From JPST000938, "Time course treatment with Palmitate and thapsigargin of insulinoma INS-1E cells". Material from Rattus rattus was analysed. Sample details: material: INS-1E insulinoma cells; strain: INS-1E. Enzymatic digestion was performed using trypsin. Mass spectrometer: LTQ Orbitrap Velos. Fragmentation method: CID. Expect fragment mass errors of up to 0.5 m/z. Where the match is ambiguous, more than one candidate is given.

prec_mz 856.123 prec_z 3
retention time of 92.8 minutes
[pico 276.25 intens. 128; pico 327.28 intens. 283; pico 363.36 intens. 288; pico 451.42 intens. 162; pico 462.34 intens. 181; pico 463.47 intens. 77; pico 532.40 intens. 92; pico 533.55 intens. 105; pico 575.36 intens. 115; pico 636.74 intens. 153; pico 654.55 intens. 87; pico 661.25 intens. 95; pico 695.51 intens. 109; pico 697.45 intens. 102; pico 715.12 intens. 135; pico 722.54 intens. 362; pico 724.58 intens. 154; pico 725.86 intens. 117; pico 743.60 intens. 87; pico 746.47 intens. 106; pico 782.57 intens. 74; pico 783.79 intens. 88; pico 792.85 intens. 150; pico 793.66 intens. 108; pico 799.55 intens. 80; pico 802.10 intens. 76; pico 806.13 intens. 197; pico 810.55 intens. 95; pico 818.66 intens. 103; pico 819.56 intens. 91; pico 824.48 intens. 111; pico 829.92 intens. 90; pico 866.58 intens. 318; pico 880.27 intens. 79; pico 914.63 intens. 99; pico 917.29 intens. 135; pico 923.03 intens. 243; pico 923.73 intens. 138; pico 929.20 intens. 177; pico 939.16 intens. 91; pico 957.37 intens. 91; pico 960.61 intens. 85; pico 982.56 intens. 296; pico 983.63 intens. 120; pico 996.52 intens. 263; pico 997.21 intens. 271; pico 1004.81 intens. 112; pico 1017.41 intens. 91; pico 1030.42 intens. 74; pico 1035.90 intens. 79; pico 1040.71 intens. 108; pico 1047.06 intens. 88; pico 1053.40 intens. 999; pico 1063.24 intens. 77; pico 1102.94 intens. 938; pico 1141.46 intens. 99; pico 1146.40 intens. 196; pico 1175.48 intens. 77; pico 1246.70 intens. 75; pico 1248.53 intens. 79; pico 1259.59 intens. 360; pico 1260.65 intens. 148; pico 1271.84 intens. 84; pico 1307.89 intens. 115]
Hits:
  [iTRAQ8plex]-NIYSFNTDPEVFLFLVSTR: 99%
Chemical formula: C113[13C]7H180N27[15N]O34
Calculated mass: 2565.3422 Da
Intensity explained: 55%
Bond coverage: 12 of 18
Peak labels: 276.25 -> y2; 363.36 -> y3; 462.34 -> y4; 575.36 -> y5; 722.54 -> y6; 982.56 -> y8; 1307.89 -> y11; 654.55 -> y11++; 532.40 -> b2; 695.51 -> b3; 782.57 -> b4; 1259.59 -> b8; 743.60 -> b10++; 792.85 -> b11++; 866.58 -> b12++; 923.03 -> b13++; 996.52 -> b14++; 1053.40 -> b15++; 1102.94 -> b16++; 1146.40 -> b17++; 463.47 -> y4 M+1; 983.63 -> y8 M+1; 1260.65 -> b8 M+1